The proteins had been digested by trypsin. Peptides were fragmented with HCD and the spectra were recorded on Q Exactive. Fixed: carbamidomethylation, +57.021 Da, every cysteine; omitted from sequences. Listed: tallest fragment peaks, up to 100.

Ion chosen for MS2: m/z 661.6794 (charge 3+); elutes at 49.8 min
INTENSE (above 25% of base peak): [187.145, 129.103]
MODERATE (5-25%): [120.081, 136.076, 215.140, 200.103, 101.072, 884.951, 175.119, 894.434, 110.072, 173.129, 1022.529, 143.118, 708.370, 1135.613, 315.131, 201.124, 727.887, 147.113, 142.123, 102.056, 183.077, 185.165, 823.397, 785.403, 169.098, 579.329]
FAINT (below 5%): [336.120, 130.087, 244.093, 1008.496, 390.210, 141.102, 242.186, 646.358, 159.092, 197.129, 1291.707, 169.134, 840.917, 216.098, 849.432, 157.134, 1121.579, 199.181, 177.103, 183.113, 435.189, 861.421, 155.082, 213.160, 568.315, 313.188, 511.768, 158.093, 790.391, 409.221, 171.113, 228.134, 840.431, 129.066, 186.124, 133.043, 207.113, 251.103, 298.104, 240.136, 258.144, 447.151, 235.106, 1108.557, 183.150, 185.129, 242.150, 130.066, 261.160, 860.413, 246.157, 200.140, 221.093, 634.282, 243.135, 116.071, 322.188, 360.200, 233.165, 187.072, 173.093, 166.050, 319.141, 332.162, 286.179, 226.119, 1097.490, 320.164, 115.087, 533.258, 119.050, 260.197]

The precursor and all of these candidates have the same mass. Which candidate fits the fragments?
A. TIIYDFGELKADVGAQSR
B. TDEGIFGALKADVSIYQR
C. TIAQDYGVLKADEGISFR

Candidate C, TIAQDYGVLKADEGISFR. Tally of matched b and y ions: 4 for A, 3 for B and 19 for C.

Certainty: confident, 99%
Annotation: 187.145 (a2); 120.081 (Imm-F); 136.076 (Imm-Y); 215.140 (b2); 200.103 (internal-AQ); 101.072 (Imm-Q); 884.951 (y16^2); 175.119 (y1); 894.434 (y8); 173.129 (internal-IS-CO); 1022.529 (y9); 143.118 (internal-GI-CO); 708.370 (y6); 1135.613 (y10); 315.131 (internal-AQD); 201.124 (internal-IS); 727.887 (y13^2); 102.056 (Imm-E); 185.165 (internal-VL-CO); 823.397 (y7); 785.403 (y14^2); 579.329 (y5); 336.120 (internal-DYG); 244.093 (internal-QD); 242.186 (internal-LK); 646.358 (y12^2); 197.129 (b2-H2O); 1291.707 (y12); 840.917 (y15-NH3^2); 216.098 (internal-QD-CO); 849.432 (y15^2); 157.134 (internal-IA-CO); 183.113 (internal-IS-H2O); 435.189 (internal-DYGV); 213.160 (internal-VL); 568.315 (y10^2); 313.188 (internal-IAQ); 511.768 (y9^2); 158.093 (y1-NH3); 409.221 (y3); 171.113 (internal-GI); 840.431 (y15-H2O^2); 207.113 (internal-SF-CO); 240.136 (internal-GIS-H2O); 258.144 (internal-GIS); 235.106 (internal-SF); 185.129 (internal-IA); 200.140 (internal-KA); 221.093 (internal-YG); 322.188 (y2); 187.072 (internal-AD); 286.179 (b3); 320.164 (internal-YGV)